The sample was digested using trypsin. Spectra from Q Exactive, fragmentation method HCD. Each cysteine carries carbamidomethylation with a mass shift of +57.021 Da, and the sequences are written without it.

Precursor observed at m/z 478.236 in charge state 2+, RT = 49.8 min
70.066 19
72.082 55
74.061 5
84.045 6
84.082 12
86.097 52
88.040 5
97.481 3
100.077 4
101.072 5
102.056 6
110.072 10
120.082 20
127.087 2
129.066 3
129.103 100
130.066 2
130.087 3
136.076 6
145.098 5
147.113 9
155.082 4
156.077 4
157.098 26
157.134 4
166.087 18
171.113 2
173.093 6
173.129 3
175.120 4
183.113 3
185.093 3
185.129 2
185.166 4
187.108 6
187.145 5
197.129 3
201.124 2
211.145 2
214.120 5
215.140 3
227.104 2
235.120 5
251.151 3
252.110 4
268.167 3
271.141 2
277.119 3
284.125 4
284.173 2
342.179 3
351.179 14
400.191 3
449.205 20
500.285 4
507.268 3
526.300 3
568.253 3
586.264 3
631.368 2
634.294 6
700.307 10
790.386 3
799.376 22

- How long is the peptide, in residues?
  A total of 9 residues.

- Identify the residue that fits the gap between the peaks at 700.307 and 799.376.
  Measured gap 99.069 versus residue mass 99.068: a match to valine (V).

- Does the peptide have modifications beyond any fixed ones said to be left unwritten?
  None to report.

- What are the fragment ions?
  y1 +F = 166.087; y4 +PGE = 449.205; y5 +H = 586.264; y6 +N = 700.307; y7 +V = 799.376; y7 2+ = 400.191; b2 +GV = 157.098; b5 +VNH = 507.268; b8 +PGE = 790.386; y2-H2O = 277.119; y5-H2O = 568.253; a2 = 129.103; int(PG-CO) = 127.087; int(PG) = 155.082; int(VN) = 214.120; int(HP) = 235.120; int(NH) = 252.110; int(PGE) = 284.125; int(VNH) = 351.179; imm P = 70.066; imm V = 72.082; imm E-H2O = 84.045; imm E = 102.056; imm H = 110.072; imm F = 120.082

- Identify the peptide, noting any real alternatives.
  GVVNHPGEF (0.98)

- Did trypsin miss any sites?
  There are none.